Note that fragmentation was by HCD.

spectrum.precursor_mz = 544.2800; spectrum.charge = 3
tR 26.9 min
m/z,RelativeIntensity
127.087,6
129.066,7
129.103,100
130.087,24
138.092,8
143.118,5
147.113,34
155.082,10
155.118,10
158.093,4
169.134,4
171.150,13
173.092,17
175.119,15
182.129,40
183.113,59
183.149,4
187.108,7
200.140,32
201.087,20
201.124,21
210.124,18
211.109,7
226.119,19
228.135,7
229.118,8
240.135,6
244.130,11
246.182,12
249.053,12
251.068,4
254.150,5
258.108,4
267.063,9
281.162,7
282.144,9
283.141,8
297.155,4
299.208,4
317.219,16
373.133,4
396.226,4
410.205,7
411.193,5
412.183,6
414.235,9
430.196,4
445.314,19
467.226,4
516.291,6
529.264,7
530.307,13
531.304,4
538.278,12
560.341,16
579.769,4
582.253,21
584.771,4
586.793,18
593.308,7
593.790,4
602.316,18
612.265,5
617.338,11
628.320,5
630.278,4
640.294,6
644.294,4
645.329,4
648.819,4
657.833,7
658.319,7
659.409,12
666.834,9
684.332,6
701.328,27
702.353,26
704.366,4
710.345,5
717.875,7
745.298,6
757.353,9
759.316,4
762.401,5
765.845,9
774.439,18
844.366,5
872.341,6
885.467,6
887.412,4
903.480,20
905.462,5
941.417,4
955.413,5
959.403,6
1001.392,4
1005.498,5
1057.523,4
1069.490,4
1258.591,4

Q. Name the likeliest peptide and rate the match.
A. QVAEGDKEDVDKAVK
Est. probability: 0.99

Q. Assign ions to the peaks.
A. y(1) 147.113; y(2) 246.182; y(3) 317.219; y(4) 445.314; y(5) 560.341; y(6) 659.409; y(7) 774.439; y(8) 903.480; y(9)++ 516.291; y(11)++ 602.316; y(12)++ 666.834; y(13)++ 702.353; b(2) 228.135; y(1)-H2O 129.103; y(1)-NH3 130.087; y(3)-H2O 299.208; y(8)-H2O 885.467; y(11)-H2O++ 593.308; y(12)-H2O++ 657.833; y(12)-NH3++ 658.319; b(2)-H2O 210.124; b(2)-NH3 211.109; b(3)-H2O 281.162; b(3)-NH3 282.144; b(4)-H2O 410.205; b(5)-H2O 467.226; b(6)-H2O 582.253; b(7)-H2O 710.345; b(13)-H2O++ 684.332; a(2) 200.140; precursor-H2O+++ 538.278; int(AEG) 258.108; int(AEGD) 373.133; int(VDKA) 414.235; int(EGDK) 430.196

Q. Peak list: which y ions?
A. y1, y2, y3, y4, y5, y6, y7, y8, y9, y11, y12 and y13.

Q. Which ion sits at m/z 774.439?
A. The ion y(7) gives the peak at m/z 774.439; it corresponds to the last 7 residues (DVDKAVK), charge 1+.

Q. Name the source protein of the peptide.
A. Aldehyde dehydrogenase, mitochondrial (ALDH2, P05091), residues 67 to 81.